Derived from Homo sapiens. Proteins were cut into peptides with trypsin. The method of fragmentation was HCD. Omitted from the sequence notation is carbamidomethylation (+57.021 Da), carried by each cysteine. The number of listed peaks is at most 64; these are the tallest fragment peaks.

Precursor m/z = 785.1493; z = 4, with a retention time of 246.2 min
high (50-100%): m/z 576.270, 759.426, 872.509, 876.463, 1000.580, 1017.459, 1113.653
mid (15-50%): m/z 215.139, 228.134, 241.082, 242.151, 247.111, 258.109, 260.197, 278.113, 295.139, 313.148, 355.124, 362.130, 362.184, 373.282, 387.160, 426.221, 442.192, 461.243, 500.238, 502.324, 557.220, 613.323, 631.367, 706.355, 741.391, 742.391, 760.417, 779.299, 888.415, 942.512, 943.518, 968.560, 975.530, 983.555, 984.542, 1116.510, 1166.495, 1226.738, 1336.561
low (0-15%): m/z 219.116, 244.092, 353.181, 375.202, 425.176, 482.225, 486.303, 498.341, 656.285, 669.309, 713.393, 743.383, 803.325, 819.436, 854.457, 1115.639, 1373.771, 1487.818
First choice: TLM(ox)VDPSQEVQENYNFLLQLQEELLK
Conf.: confident, 99%
Mods: oxidation on M3
Monoisotopic mass: 3136.5638 Da
Precursor error: +1.4 ppm
Share of listed intensity explained: 52%
Source protein: FACT complex subunit SPT16 (SUPT16H, Q9Y5B9)
Protein's organism: Homo sapiens
Observed mass: 3136.568 Da
Order not shown by the fragments: T1-L2, M3-V4, P6-Q8, V10-F16, L18-Q19, L25-K26
Identified fragments: 215.14 b2 | 219.12 int M(ox)V-CO | 228.13 int VQ | 242.15 int LQ | 244.09 int EN | 247.11 int M(ox)V | 258.11 int QE | 260.20 y2 | 278.11 int NY | 295.14 int PSQ-H2O | 313.15 int PSQ | 373.28 y3 | 375.20 int NFL | 442.19 int PSQE | 461.24 b4 | 500.24 int LQEE | 502.32 y4 | 576.27 b5 | 631.37 y5 | 742.39 y6-NH3 | 759.43 y6 | 872.51 y7 | 888.42 b8 | 1017.46 b9 | 1113.65 y9 | 1226.74 y10